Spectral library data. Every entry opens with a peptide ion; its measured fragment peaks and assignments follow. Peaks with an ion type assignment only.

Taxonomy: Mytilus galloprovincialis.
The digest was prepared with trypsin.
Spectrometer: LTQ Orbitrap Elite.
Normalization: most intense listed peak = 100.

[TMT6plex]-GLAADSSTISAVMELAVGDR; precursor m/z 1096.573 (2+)
<peaks>
- 158.092=13.0 [y1-NH3]
- 175.118=100.0 [y1]
- 185.128=11.2 [internal LA]
- 230.170=87.1 [cleaved tag]
- 258.144=9.2 [internal SAV]
- 259.196=30.1 [a1]
- 261.089=9.9 [internal ME]
- 287.191=87.6 [b1]
- 330.140=19.1 [y3-NH3]
- 347.167=15.3 [y3]
- 360.157=7.5 [internal VME]
- 372.280=79.2 [a2]
- 374.173=11.0 [internal MEL]
- 400.274=67.5 [b2]
- 429.208=9.7 [y4-NH3]
- 443.317=25.9 [a3]
- 446.234=13.3 [y4]
- 471.311=60.1 [b3]
- 517.271=22.4 [y5]
- 542.349=23.7 [b4]
- 630.355=47.0 [y6]
- 657.375=79.4 [b5]
- 744.406=22.0 [b6]
- 759.400=9.1 [y7]
- 813.429=16.4 [b7-H2O]
- 831.437=32.0 [b7]
- 890.442=9.5 [y8]
- 904.490=11.7 [a8]
- 914.473=28.9 [b8-H2O]
- 932.485=49.1 [b8]
- 1027.559=10.5 [b9-H2O]
- 1045.573=16.6 [b9]
- 1060.542=12.8 [y10]
- 1114.586=12.1 [b10-H2O]
- 1132.602=21.6 [b10]
- 1147.575=27.4 [y11]
- 1203.638=12.9 [b11]
- 1260.658=8.6 [y12]
- 1302.705=10.2 [b12]
- 1361.708=10.3 [y13]
- 1448.742=21.4 [y14]
- 1535.768=78.2 [y15]
- 1650.794=12.5 [y16]
- 1792.862=9.4 [y18]
</peaks>
Probability correct: 0.99

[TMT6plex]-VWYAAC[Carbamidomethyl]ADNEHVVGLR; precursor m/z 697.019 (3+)
<peaks>
- 110.071=75.0 [imm H]
- 133.043=33.0 [imm C(cam)]
- 136.075=28.8 [imm Y]
- 158.092=15.4 [y1-NH3]
- 175.118=45.8 [y1]
- 204.079=9.8 [internal AC[Carbamidomethyl]-CO]
- 209.139=16.5 [internal HV-CO]
- 230.169=96.3 [cleaved tag]
- 232.074=8.9 [internal AC[Carbamidomethyl]]
- 237.134=13.4 [internal HV]
- 249.098=8.6 [internal EH-H2O]
- 267.108=11.2 [internal EH]
- 301.243=30.2 [a1]
- 328.197=11.5 [y3-NH3]
- 329.238=57.3 [b1]
- 345.223=30.7 [y3]
- 347.100=13.0 [internal C[Carbamidomethyl]AD]
- 381.150=9.2 [internal NEH]
- 427.265=8.9 [y4-NH3]
- 444.291=44.6 [y4]
- 462.257=23.0 [y8 2+]
- 496.176=10.2 [internal DNEH]
- 515.316=83.2 [b2]
- 543.359=59.4 [y5]
- 650.384=20.6 [a3]
- 678.379=100.0 [b3]
- 680.420=40.2 [y6]
- 721.422=9.7 [a4]
- 749.416=92.3 [b4]
- 792.454=11.2 [a5]
- 809.460=10.7 [y7]
- 820.451=56.4 [b5]
- 906.477=6.8 [y8-NH3]
- 923.500=21.6 [y8]
- 980.485=13.2 [b6]
- 1038.527=16.6 [y9]
- 1109.560=11.3 [y10]
- 1166.548=9.6 [b8]
- 1269.596=9.2 [y11]
</peaks>
Probability correct: 0.99